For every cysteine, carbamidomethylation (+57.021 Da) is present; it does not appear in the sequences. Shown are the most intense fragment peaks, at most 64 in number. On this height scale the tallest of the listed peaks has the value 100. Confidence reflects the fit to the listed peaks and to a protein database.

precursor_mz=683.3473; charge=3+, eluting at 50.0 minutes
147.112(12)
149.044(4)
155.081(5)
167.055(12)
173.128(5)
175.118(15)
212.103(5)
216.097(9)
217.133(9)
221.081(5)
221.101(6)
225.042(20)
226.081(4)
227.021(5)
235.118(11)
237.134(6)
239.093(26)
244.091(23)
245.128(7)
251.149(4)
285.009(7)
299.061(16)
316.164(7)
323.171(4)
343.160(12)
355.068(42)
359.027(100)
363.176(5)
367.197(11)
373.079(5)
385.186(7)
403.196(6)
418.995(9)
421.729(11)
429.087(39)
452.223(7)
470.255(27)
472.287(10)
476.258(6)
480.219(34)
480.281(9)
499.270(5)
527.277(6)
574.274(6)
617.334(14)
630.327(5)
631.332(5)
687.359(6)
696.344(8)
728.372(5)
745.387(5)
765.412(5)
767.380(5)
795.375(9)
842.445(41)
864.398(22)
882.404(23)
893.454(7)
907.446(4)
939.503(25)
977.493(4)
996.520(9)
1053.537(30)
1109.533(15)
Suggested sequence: NEVHPFASIGGPPQHLGYK
Confidence: high, 99%
Matched intensity: 55%; From protein: Acyl-[acyl-carrier-protein]--UDP-N-acetylglucosamine O-acyltransferase (lpxA, A0A0K2GG54)
Ions assigned: 147.112 -> y(1); 367.197 -> y(3); 480.281 -> y(4); 617.334 -> y(5); 745.387 -> y(6); 842.445 -> y(7); 421.729 -> y(7)^2; 939.503 -> y(8); 470.255 -> y(8)^2; 996.520 -> y(9); 1053.537 -> y(10); 527.277 -> y(10)^2; 244.091 -> b(2); 343.160 -> b(3); 480.219 -> b(4); 795.375 -> b(7); 882.404 -> b(8); 1109.533 -> b(11); 728.372 -> y(6)-NH3; 226.081 -> b(2)-H2O; 864.398 -> b(8)-H2O; 977.493 -> b(9)-H2O; 216.097 -> a(2); 452.223 -> a(4); 767.380 -> a(7); 155.081 -> internal-GP; 212.103 -> internal-GGP; 217.133 -> internal-PF-CO; 235.118 -> internal-HP; 237.134 -> internal-VH; 245.128 -> internal-PF; 251.149 -> internal-HL; 316.164 -> internal-PFA; 323.171 -> internal-PPQ; 363.176 -> internal-PQH; 403.196 -> internal-PFAS; 476.258 -> internal-PQHL; 696.344 -> internal-PQHLGY

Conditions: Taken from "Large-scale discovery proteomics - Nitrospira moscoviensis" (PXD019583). The sample comes from Nitrospira moscoviensis. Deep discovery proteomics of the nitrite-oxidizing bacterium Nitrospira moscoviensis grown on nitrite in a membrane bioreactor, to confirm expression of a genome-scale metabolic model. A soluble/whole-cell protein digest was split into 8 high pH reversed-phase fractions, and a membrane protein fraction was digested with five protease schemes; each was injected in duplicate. Sample conditions: run type: fraction series; strain: M-1; genome: NZ_CP011801.1; material: cells; medium: NOB mineral salts medium with nitrite; setting: membrane bioreactor, steady state; extract: soluble protein fraction, high pH reversed-phase fractionated; fraction: high pH fraction 6. Protease used: trypsin. Measured on Q Exactive.